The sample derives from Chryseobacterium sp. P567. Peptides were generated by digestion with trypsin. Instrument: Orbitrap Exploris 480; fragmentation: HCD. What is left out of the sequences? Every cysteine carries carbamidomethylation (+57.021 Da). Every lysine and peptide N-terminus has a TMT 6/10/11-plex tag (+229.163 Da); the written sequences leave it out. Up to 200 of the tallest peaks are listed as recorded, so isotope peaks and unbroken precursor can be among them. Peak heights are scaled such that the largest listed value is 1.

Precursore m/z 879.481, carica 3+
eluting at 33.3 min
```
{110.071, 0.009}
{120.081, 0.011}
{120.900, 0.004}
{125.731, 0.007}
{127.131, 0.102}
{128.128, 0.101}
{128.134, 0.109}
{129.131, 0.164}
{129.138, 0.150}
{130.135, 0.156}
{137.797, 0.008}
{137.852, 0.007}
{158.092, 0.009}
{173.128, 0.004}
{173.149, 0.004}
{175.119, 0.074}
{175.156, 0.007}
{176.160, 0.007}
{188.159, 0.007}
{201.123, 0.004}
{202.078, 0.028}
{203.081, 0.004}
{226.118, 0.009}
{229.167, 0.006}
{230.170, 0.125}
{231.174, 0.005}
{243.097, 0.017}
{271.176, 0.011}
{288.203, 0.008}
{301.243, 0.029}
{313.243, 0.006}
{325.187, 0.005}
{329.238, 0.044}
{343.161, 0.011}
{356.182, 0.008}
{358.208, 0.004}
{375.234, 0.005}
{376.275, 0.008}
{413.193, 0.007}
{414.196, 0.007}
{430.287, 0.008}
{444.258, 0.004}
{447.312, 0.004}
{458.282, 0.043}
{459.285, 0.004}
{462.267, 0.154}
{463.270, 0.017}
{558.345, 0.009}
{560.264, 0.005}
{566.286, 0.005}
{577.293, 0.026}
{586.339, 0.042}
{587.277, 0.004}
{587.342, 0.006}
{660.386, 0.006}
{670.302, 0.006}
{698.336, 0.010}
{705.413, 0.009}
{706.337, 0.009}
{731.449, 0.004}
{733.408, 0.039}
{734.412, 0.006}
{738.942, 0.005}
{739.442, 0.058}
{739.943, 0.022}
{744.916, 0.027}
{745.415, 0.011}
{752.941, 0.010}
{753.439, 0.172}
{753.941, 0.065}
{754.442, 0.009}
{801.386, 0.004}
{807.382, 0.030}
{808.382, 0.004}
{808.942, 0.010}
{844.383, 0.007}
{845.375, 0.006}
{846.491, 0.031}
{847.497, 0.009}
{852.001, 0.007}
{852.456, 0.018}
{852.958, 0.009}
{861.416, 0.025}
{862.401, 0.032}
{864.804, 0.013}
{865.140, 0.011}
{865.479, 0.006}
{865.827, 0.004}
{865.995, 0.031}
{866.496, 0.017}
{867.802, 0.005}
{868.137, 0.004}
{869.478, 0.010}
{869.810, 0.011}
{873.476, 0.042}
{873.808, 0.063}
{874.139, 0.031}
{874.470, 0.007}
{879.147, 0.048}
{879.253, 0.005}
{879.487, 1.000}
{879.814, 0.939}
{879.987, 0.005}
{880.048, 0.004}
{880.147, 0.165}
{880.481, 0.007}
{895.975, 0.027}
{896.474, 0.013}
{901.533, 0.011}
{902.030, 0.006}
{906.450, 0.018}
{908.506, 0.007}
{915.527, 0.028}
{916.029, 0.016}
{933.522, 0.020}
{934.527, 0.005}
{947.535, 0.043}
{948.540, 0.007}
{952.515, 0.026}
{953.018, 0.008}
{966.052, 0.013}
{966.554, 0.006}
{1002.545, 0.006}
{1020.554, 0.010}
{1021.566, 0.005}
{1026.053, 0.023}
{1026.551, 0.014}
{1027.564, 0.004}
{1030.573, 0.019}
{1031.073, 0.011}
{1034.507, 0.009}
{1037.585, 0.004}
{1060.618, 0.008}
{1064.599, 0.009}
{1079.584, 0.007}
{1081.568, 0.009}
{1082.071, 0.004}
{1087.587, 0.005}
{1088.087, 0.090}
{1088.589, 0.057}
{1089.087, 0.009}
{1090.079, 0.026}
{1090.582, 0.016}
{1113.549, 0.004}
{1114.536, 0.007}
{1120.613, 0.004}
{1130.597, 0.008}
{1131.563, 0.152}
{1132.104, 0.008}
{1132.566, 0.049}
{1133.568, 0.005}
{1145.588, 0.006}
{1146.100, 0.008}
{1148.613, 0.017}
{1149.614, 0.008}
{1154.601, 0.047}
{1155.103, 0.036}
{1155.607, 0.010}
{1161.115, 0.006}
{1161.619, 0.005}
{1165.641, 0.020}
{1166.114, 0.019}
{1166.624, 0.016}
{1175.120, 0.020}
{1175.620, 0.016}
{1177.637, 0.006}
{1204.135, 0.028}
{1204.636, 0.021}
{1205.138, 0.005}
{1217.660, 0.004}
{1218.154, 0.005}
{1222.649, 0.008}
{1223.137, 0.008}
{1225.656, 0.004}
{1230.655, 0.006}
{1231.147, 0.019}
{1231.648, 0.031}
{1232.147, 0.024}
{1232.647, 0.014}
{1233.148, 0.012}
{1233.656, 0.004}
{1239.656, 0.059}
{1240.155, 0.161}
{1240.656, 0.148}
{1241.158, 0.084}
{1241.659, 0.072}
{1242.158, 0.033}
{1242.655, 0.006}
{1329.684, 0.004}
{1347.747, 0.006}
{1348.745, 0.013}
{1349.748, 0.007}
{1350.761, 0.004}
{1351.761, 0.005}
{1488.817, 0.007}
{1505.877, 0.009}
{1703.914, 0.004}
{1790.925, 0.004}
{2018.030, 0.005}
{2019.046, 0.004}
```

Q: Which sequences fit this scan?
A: VEQFLSSQKPQVTEDSSIR [confident]

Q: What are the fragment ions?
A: b_9²⁺ at 753.44; reporter ion at 129.13; reporter ion at 130.14; y_4 at 462.27; y_10 at 1131.56; reporter ion at 129.14; intact tag at 230.17; reporter ion at 128.13; reporter ion at 127.13; reporter ion at 128.13; b_15²⁺ at 1088.09; y_1 at 175.12; b_9²⁺ isotope at 753.94; precursor-H2O³⁺ isotope at 873.81; b_15²⁺ isotope at 1088.59; y_10 isotope at 1132.57; y_18²⁺ at 1154.60; b_1 at 329.24; b_2 at 458.28; precursor-H2O³⁺ at 873.48; b_3 at 586.34; b_4 at 733.41; y_18²⁺ isotope at 1155.10; precursor-H2O³⁺ 2nd isotope at 874.14; b_5 at 846.49; b_11²⁺ at 866.00; y_7 at 807.38; a_1 at 301.24; b_12²⁺ at 915.53; y_14²⁺ at 895.98; y_11²⁺ at 744.92; y_5 at 577.29; y_15²⁺ at 952.52; y_17²⁺ at 1090.08; y_16²⁺ at 1026.05; b_6 at 933.52; b_17²⁺ at 1175.12; b_14²⁺ at 1030.57; b_17-H2O²⁺ at 1166.11; y_13²⁺ at 852.46; y_8 at 906.45; b_8 at 1148.61; b_11²⁺ isotope at 866.50; y_4 isotope at 463.27; b_17-H2O²⁺ isotope at 1166.62; b_17²⁺ isotope at 1175.62; y_17²⁺ isotope at 1090.58; b_12²⁺ isotope at 916.03; y_16²⁺ isotope at 1026.55; y_14²⁺ isotope at 896.47; b_13²⁺ at 966.05; y_2-NH3 at 271.18; y_11²⁺ isotope at 745.42; b_14²⁺ isotope at 1031.07; immonium F at 120.08; y_18²⁺ 2nd isotope at 1155.61; b_7 at 1020.55; y_12²⁺ at 808.94; y_1-NH3 at 158.09; internal PQ at 226.12; b_5 isotope at 847.50; b_15²⁺ 2nd isotope at 1089.09; y_17-NH3²⁺ at 1081.57; a_4 at 705.41; b_9 at 1505.88; b_9²⁺ 2nd isotope at 754.44; y_13²⁺ isotope at 852.96; y_6 at 706.34; a_3 at 558.35; y_9 at 1034.51; y_15²⁺ isotope at 953.02; a_2 at 430.29; y_18-H2O²⁺ isotope at 1146.10; b_8-H2O at 1130.60; b_18-H2O²⁺ at 1222.65; y_2 at 288.20; b_8 isotope at 1149.61; b_15-NH3²⁺ at 1079.58; y_10-NH3 at 1114.54; y_11 at 1488.82; precursor-H2O³⁺ 3rd isotope at 874.47; b_3 isotope at 587.34; b_4 isotope at 734.41; y_18-H2O²⁺ at 1145.59; b_13²⁺ isotope at 966.55; internal SSQK at 660.39; b_7-H2O at 1002.55; internal PQVTED at 670.30; y_10²⁺ at 566.29; intact tag isotope at 231.17; y_10 2nd isotope at 1133.57; y_5-NH3 at 560.26; b_6 isotope at 934.53; b_7 isotope at 1021.57; internal PQV at 325.19; y_3 at 375.23; y_13 at 1703.91; internal LS-CO at 173.13; y_17-NH3²⁺ isotope at 1082.07; y_4-H2O at 444.26; y_7 isotope at 808.38; y_10-H2O at 1113.55; y_3-NH3 at 358.21; a_8 at 1120.61; b_2 isotope at 459.29; internal LS at 201.12

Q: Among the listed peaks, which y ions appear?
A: y1, y2, y3, y4, y5, y6, y7, y8, y9, y10, y11, y12, y13, y14, y15, y16, y17 and y18.

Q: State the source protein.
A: KpsF/GutQ family sugar-phosphate isomerase (EU348_15760, A0A411DQC0, Chryseobacterium indologenes), residues 200 to 218.

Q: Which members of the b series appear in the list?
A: b1, b2, b3, b4, b5, b6, b7, b8, b9, b11, b12, b13, b14, b15 and b17.

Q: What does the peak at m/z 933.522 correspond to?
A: The annotation at m/z 933.522 is b_6, which stands for the first 6 residues (VEQFLS), charge 1+.